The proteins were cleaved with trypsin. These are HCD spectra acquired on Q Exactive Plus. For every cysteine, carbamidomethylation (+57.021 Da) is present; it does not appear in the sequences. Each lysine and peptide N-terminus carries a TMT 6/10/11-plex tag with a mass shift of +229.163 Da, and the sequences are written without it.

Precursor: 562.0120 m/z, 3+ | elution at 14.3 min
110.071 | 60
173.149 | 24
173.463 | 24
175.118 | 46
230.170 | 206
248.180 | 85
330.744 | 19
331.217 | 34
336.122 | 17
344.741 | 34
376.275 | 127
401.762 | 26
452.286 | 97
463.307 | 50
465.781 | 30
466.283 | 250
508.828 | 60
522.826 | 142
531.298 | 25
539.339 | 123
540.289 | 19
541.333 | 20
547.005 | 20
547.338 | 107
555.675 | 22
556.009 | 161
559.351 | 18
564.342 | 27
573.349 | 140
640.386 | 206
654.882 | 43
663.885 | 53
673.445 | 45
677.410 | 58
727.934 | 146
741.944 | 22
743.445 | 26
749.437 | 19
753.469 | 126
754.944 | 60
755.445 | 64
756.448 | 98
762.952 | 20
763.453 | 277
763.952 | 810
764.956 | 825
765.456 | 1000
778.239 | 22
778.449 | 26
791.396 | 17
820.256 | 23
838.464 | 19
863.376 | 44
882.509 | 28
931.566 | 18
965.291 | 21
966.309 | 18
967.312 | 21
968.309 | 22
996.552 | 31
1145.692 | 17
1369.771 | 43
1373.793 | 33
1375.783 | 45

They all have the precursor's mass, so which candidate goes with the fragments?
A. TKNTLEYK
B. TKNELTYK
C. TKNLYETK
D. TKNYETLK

TKNELTYK, labeled B.

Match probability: 0.99
Explained peaks:
230.170  tag ion
331.217  b1
344.741  b2(2+)
376.275  y1
401.762  b3(2+)
466.283  b4(2+)
522.826  b5(2+)
539.339  y2
556.009  precursor-H2O(3+)
564.342  b6-H2O(2+)
573.349  b6(2+)
640.386  y3
654.882  b7(2+)
677.410  y7(2+)
753.469  y4
882.509  y5
931.566  b4
996.552  y6
1145.692  b6